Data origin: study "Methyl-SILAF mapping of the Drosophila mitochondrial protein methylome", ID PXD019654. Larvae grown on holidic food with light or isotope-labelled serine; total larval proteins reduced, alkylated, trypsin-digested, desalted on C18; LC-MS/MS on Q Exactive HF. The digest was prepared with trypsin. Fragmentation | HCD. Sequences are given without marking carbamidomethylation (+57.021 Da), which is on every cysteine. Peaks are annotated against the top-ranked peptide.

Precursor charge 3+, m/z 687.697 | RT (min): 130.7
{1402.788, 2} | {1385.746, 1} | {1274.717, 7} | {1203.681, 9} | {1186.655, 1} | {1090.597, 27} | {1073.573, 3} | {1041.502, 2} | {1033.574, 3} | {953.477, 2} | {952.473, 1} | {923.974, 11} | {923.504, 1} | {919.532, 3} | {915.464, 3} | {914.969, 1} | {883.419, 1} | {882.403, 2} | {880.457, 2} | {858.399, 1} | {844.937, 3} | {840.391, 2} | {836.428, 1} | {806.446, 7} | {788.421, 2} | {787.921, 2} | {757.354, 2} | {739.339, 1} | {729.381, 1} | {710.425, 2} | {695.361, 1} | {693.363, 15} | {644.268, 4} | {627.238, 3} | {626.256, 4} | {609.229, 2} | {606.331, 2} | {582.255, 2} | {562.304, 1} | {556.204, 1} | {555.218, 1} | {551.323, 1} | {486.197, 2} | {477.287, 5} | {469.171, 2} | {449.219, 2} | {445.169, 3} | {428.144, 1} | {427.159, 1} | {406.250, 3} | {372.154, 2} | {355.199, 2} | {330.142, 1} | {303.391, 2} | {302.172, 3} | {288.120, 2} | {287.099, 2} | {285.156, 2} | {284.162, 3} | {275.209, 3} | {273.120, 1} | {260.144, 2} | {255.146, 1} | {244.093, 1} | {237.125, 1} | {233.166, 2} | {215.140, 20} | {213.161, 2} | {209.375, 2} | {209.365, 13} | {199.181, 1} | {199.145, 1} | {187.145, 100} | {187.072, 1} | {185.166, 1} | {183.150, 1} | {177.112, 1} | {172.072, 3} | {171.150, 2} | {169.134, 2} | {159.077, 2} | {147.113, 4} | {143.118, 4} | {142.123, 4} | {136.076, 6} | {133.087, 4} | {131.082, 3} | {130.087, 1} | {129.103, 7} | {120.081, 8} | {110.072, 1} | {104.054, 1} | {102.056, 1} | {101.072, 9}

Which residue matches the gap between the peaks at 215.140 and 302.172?
The residue mass of serine (S) is 87.032, which matches the gap of 87.032.

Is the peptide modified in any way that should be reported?
Modifications to report: none.

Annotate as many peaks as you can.
147.113: y1 +K | 275.209: y2 +K | 406.250: y3 +M | 477.287: y4 +A | 606.331: y5 +E | 693.363: y6 +S | 806.446: y7 +I | 919.532: y8 +L | 1033.574: y9 +N | 1090.597: y10 +G | 1203.681: y11 +I | 1274.717: y12 +A | 1402.788: y13 +Q | 787.921: y15(2+) +GD | 844.937: y16(2+) +N | 880.457: y17(2+) +A | 923.974: y18(2+) +S | 215.140: b2 +TI | 302.172: b3 +S | 858.399: b9 | 129.103: y1-18 | 130.087: y1-17 | 1073.573: y10-17 | 1186.655: y11-17 | 1385.746: y13-17 | 836.428: y16-17(2+) | 914.969: y18-18(2+) | 915.464: y18-17(2+) | 284.162: b3-18 | 355.199: b4-18 | 840.391: b9-18 | 953.477: b10-18 | 187.145: a2 | 131.082: int. SA-28 | 159.077: int. SA | 172.072: int. NG | 244.093: int. DQ | 260.144: int. MK | 273.120: int. SAN | 285.156: int. IGN | 287.099: int. NGD | 288.120: int. SEA | 330.142: int. SANG | 372.154: int. GDQA | 101.072: imm(Q) | 102.056: imm(E) | 104.054: imm(M) | 788.421: y15(2+)+i

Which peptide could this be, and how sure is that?
TISANGDQAIGNLISEAMKK, 0.99

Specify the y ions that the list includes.
y1, y2, y3, y4, y5, y6, y7, y8, y9, y10, y11, y12, y13, y15, y16, y17 and y18.

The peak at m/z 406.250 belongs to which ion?
The ion y3 accounts for m/z 406.250: the last 3 residues (MKK), charge 1+.